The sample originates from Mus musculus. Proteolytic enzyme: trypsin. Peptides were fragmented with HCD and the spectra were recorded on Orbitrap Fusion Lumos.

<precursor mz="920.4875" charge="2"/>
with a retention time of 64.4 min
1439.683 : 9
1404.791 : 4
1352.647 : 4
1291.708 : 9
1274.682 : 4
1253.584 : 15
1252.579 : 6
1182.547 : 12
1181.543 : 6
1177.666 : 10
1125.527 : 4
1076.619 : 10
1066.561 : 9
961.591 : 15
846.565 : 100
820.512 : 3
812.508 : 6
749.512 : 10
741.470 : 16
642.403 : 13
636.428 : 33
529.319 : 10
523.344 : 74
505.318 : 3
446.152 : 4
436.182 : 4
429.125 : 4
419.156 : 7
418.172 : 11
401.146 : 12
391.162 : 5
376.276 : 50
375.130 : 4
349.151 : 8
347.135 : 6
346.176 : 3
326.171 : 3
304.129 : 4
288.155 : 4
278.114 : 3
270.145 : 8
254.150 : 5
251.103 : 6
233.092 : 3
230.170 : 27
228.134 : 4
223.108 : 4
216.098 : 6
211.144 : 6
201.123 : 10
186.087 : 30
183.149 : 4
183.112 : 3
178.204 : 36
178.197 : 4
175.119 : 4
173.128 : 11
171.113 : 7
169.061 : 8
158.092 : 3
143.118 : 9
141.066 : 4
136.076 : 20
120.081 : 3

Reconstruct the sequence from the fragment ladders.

For precursor m/z 920.4875 and charge 2+: neutral mass 1838.960 Da.

y series, read from the C-terminus, starting from water plus a proton (19.018):
y1 376.276: +357.258 = K(+229.16)
y2 523.344: +147.068 = F
y3 636.428: +113.084 = L/I
y4 749.512: +113.084 = L/I
y5 846.565: +97.053 = P
y6 961.591: +115.026 = D
y7 1076.619: +115.028 = D
y8 1177.666: +101.047 = T
y9 1291.708: +114.042 = N
y10 1404.791: +113.083 = L/I
The gap from the last y ion to the whole peptide (MH+) is 435.18, which corresponds to an unresolved gap

b ladder, starting at 1.007 for a proton, read from the N-terminus:
b2 186.087: +185.080 = maybe A + N, or G + Q; order not shown
b3 349.151: +163.064 = Y
b4 436.182: +87.031 = S

Putting the steps together: [185.080 Da]YSLNTDDPLLFK(tmt). This is not a full sequence. Each L may be isoleucine.

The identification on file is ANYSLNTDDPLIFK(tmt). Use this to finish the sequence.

Gap 185.080 -> AN (185.080)
Whole peptide: calculated 1838.962 Da, measured 1838.960.

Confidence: 99%
Fragment assignments: 846.565 (y5), 523.344 (y2), 376.276 (y1), 636.428 (y3), 186.087 (b2), 230.170 (intact tag), 136.076 (imm(Y)), 961.591 (y6), 418.172 (b4-H2O), 173.128 (int. SL-CO), 1177.666 (y8), 749.512 (y4), 1076.619 (y7), 201.123 (int. SL), 1291.708 (y9), 349.151 (b3), 169.061 (b2-NH3), 419.156 (b4-NH3), 211.144 (int. PL), 251.103 (int. YS), 216.098 (int. NT), 1274.682 (y9-NH3), 183.149 (int. PL-CO), 446.152 (int. NTDD), 1404.791 (y10), 436.182 (b4), 228.134 (int. LN), 223.108 (int. YS-CO), 278.114 (int. NY), 326.171 (int. DPL), 183.112 (int. SL-H2O), 120.081 (imm(F)), 158.092 (a2), 233.092 (int. YS-H2O)